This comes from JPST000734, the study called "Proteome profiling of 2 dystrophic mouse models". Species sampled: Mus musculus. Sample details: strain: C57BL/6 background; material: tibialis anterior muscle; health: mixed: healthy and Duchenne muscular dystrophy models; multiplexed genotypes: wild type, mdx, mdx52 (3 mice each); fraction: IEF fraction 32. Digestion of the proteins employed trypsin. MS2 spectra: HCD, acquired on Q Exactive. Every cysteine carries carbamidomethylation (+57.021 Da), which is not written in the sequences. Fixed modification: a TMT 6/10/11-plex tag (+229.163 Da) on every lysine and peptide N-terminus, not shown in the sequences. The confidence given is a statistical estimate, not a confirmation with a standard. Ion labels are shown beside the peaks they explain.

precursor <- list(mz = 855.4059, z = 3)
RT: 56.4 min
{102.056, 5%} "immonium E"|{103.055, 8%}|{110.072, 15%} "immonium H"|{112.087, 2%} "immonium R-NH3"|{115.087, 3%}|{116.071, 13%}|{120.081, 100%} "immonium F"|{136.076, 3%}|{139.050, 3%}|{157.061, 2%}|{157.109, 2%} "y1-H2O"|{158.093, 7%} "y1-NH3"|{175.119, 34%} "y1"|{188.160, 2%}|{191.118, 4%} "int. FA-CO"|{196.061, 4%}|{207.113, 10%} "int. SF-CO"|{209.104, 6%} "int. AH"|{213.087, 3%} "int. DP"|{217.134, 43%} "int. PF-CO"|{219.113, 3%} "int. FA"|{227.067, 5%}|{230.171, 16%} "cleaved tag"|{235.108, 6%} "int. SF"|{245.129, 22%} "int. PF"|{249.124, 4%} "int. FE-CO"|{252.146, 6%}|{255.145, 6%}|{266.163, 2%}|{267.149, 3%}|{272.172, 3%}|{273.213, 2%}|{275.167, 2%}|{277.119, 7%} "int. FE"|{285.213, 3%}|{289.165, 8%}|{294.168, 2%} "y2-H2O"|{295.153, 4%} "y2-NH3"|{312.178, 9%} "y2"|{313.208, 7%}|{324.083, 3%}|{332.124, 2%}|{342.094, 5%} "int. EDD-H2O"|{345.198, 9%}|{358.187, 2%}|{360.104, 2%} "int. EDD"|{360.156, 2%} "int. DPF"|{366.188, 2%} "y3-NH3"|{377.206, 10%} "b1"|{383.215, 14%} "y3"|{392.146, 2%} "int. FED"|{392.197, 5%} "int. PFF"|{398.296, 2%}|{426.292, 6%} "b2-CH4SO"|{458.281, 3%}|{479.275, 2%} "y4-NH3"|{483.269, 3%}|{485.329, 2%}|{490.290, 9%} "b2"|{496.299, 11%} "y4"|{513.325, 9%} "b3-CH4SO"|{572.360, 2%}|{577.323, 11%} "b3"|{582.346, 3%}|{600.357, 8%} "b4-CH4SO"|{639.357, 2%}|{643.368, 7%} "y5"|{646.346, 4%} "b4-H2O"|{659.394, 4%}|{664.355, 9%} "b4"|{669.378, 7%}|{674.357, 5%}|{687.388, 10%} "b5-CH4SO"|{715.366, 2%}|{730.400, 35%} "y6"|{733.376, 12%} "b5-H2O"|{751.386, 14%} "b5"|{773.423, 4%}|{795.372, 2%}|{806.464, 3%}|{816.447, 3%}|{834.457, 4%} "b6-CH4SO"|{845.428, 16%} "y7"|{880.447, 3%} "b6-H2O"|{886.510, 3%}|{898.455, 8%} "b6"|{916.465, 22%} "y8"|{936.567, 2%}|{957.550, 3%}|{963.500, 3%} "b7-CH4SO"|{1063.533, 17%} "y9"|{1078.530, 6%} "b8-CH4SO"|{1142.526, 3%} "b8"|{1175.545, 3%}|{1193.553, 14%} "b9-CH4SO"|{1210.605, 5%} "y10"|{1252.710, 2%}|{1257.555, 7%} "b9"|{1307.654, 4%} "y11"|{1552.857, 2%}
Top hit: M[+15.9949]LSSSFEDDPFFADSFLAHR [almost certain]
Modified residues: oxidation on M1; Monoisotopic mass: 2563.1892 Da; Mass error: +2.6 ppm; Explained intensity: 79%; Protein match: Myeloid leukemia factor 1 (Mlf1, Q9QWV4); Position in protein: 4-23; Observed mass: 2563.196 Da; Residues whose order the peaks leave open: E7-D8